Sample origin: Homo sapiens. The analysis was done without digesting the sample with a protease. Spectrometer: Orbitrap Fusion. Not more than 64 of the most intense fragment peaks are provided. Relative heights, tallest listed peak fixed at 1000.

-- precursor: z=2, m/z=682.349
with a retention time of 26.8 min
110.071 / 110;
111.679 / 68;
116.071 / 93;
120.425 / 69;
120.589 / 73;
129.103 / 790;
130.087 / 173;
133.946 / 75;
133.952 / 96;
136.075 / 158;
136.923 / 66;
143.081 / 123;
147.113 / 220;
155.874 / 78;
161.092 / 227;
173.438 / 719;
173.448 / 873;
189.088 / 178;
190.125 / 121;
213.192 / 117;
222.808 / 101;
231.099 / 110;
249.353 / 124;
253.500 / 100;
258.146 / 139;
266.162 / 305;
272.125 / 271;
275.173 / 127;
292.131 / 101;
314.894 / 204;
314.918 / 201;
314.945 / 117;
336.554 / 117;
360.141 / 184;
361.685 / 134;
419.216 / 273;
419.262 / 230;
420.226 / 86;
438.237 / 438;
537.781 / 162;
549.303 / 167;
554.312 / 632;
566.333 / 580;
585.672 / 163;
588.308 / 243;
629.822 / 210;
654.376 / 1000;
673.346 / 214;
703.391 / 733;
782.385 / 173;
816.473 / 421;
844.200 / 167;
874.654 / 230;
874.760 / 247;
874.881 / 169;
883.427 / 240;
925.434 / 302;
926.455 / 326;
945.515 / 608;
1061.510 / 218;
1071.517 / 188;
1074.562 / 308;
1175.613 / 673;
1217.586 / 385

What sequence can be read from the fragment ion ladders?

The neutral mass is 1362.683 Da for the 2+ precursor at m/z 682.349.

y ions in order from the C-terminus, measured from water plus a proton (19.018):
y1 147.113: +128.095 = K
y2 275.173: +128.060 = Q
y3 438.237: +163.064 = Y
y4 566.333: +128.096 = K
y5 703.391: +137.058 = H
y6 816.473: +113.082 = L/I
y7 945.515: +129.042 = E
y8 1074.562: +129.047 = E
y9 1175.613: +101.051 = T
From the end of the y ladder to the whole peptide (MH+): 188.08 = a gap, perhaps G + M, or S + T

b ions: N-terminus first, starting mass one proton (1.007):
b2 189.088: +188.081 = a gap, perhaps G + M, or S + T
b? 926.455: +737.367 = a gap (residues unknown)
b? 1217.586: +291.131 = a gap, perhaps Q + Y
Whole peptide (MH+, less water) minus the last b ion: 128.09 = K

Result: [gap 188.081]TEELHKYQK, incomplete where a mass is shown. L stands for leucine or isoleucine, which have the same mass.

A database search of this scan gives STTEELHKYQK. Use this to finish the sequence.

188.081: ST, 188.080 by calculation
The peptide's calculated mass is 1362.678 Da.

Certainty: almost certain
Peak annotations: 147.113 [y1], 275.173 [y2], 438.237 [y3], 566.333 [y4], 703.391 [y5], 816.473 [y6], 945.515 [y7], 1074.562 [y8], 537.781 [y8^2], 1175.613 [y9], 588.308 [y9^2], 189.088 [b2], 926.455 [b8], 1217.586 [b10], 129.103 [y1-H2O], 130.087 [y1-NH3], 258.146 [y2-NH3], 420.226 [y3-H2O], 549.303 [y4-NH3], 629.822 [y10-H2O^2], 272.125 [b3-H2O], 1071.517 [b9-H2O], 161.092 [a2], 673.346 [parent-H2O^2], 231.099 [int TE], 266.162 [int HK], 292.131 [int YQ], 360.141 [int TEE], 110.071 [Imm-H], 136.075 [Imm-Y]